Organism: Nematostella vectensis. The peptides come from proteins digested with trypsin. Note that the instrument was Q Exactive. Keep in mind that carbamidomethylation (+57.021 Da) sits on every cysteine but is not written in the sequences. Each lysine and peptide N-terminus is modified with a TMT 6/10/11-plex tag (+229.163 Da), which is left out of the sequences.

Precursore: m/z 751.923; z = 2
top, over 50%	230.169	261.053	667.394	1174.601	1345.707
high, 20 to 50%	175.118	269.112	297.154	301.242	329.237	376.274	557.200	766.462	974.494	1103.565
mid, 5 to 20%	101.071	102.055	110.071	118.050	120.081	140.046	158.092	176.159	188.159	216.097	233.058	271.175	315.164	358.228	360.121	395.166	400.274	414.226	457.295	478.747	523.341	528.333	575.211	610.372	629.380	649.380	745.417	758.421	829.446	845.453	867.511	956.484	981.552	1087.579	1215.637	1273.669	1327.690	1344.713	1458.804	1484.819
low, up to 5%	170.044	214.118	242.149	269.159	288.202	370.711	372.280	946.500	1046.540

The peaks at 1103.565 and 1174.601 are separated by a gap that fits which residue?
The interval measures 71.036 and matches alanine (A), residue mass 71.037.

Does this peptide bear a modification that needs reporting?
Modifications to report: none.

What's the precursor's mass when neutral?
The expression (m/z − 1.00728) × 2 evaluates to 1501.831 Da.

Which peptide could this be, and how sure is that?
VAGATESELQIR - 0.99

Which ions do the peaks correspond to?
175.118 [y1] | 288.202 [y2] | 745.417 [y6] | 1046.540 [y9] | 1103.565 [y10] | 1174.601 [y11] | 329.237 [b1] | 400.274 [b2] | 457.295 [b3] | 528.333 [b4] | 629.380 [b5] | 758.421 [b6] | 845.453 [b7] | 974.494 [b8] | 1087.579 [b9] | 1215.637 [b10] | 158.092 [y1-NH3] | 271.175 [y2-NH3] | 956.484 [b8-H2O] | 301.242 [a1] | 372.280 [a2] | 946.500 [a8] | 101.071 [imm Q] | 102.055 [imm E] | 230.169 [intact tag]

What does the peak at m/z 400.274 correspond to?
m/z 400.274: b2, the first 2 residues (VA), charge 1+.

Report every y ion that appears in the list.
y1, y2, y6, y9, y10 and y11.

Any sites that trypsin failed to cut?
There are none.

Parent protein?
Small ribosomal subunit protein mS25 (NEMVEDRAFT_v1g184387, A7S159), residues 103 to 114.